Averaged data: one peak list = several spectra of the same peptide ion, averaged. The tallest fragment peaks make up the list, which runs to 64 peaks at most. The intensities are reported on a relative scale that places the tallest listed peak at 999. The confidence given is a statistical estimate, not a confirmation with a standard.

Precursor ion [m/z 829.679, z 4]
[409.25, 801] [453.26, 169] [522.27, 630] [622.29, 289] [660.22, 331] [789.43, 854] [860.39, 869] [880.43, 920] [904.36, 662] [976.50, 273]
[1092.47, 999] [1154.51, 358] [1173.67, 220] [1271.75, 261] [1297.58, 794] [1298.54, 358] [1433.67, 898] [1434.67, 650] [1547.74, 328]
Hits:
1. LHVAEAGPEEGSAPVVLLLHGFPDLWYGWR (prob. 60%)
Identified fragments: [(880.43, "y(6)+"), (904.36, "b(9)+"), (1092.47, "y(8)+"), (1433.67, "y(11)+"), (1434.67, "y(11)+ iso1")]

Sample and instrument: The sample was sourced from Zea mays. The experiment used HCD for fragmentation. Expect fragment mass errors of up to 0.5 m/z.